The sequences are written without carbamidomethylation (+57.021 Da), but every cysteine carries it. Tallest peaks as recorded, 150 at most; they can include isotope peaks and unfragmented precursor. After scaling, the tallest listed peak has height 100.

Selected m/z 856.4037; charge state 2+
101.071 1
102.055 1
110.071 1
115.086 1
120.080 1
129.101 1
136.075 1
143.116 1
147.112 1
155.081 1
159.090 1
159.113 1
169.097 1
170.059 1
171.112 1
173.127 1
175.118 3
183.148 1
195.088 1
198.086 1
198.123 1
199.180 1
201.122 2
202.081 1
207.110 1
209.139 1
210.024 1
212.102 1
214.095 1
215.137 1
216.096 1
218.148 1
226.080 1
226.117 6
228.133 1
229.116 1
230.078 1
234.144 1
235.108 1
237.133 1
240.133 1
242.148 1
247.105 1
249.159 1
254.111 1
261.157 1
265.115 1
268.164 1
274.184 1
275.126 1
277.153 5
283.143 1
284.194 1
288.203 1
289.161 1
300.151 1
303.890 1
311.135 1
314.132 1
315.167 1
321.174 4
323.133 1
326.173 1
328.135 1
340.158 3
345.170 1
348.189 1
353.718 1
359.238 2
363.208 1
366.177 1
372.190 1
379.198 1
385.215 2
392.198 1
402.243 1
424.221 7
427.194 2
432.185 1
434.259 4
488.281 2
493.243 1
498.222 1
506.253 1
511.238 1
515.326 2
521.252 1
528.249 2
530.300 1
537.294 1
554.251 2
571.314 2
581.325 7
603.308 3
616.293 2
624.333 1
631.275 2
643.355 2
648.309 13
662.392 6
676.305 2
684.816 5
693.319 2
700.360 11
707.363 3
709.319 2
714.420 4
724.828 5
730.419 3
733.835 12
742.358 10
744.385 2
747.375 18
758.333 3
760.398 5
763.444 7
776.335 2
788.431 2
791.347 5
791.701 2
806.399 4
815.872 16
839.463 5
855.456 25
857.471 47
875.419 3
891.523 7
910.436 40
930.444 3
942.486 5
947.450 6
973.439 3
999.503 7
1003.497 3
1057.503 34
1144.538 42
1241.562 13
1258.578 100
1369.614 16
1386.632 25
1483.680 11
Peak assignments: y1 +R at 175.118; y2 +I at 288.203; y3 +A at 359.238; y4 +E at 488.281; y5 +C at 648.309; y6 +V at 747.375; y7 +Y at 910.436; y8 +F at 1057.503; y9 +S at 1144.538; y10 +N at 1258.578; y11 +Q at 1386.632; y12 +P at 1483.680; y12²⁺ at 742.358; b2 +DL at 229.116; b3 +P at 326.173; y5-NH3 at 631.275; y10-NH3 at 1241.562; y11-NH3 at 1369.614; y11-H2O²⁺ at 684.816; y12-NH3²⁺ at 733.835; a2 at 201.122; internal PQ-CO at 198.123; internal NS at 202.081; internal SF-CO at 207.110; internal PQ at 226.117; internal SF at 235.108; internal FY-CO at 283.143; internal FY at 311.135; internal PQN at 340.158; internal PQNS at 427.194; Q immonium at 101.071; E immonium at 102.055; F immonium at 120.080; Y immonium at 136.075
Proposed peptide: DLPQNSFYVCEAIR - 99%
Mods: only the fixed ones; Elemental formula: C75H114N20O24S; Precursor mass error: -6.3 ppm; Share of listed intensity explained: 56%; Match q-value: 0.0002; Source protein: Importin N-terminal domain-containing protein (PPAR00522_LOCUS17982, A0A7S0VBW1); Residues: 473-486; Residues whose order the peaks leave open: D1-L2

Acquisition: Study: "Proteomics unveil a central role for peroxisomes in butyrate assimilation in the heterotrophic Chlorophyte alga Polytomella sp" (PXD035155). The sample derives from Polytomella sp. SAG 198.80. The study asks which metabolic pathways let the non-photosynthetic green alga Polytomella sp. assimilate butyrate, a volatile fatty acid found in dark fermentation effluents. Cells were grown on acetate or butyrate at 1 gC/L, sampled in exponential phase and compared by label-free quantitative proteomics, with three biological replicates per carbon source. The sample: strain: SAG 198.80; material: cells; medium: HAP medium with acetate (1 gC/L); time: exponential growth phase. Cleaved with trypsin. The mass spectrometer used for acquisition was Q Exactive HF.